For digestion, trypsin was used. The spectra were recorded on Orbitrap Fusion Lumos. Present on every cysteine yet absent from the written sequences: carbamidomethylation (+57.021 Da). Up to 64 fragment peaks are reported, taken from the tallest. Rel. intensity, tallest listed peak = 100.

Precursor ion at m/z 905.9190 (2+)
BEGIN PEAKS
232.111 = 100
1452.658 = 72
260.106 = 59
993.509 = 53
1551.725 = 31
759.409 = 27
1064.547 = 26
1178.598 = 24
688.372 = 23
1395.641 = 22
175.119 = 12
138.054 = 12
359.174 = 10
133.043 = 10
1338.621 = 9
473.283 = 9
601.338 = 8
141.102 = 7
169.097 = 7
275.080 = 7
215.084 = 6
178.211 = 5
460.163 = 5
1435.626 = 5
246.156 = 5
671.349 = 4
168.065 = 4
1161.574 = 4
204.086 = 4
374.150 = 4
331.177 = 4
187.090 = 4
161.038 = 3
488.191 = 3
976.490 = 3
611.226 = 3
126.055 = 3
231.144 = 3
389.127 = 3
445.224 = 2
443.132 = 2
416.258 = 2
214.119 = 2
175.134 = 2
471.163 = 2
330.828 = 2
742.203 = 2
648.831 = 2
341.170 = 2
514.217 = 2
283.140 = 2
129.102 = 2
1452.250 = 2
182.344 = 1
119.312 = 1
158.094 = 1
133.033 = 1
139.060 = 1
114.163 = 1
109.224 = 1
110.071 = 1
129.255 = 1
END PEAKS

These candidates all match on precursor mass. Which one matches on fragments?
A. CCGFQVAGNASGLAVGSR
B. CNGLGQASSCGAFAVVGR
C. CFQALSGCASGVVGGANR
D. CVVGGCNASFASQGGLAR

Option D, CVVGGCNASFASQGGLAR. The counts of b and y ions that match are 1 for A, 2 for B, 1 for C and 16 for D.

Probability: 99%
Peak identities: 133.043 a1 | 158.094 y1-17 | 175.119 y1 | 214.119 int. VGG | 232.111 a2 | 246.156 y2 | 260.106 b2 | 275.080 int. CN | 331.177 a3 | 359.174 b3 | 374.150 int. VGGC | 416.258 y4 | 445.224 y9-17^2 | 473.283 y5 | 601.338 y6 | 671.349 y7-17 | 688.372 y7 | 759.409 y8 | 976.490 y10-17 | 993.509 y10 | 1064.547 y11 | 1178.598 y12 | 1338.621 y13 | 1395.641 y14 | 1435.626 y15-17 | 1452.658 y15 | 1551.725 y16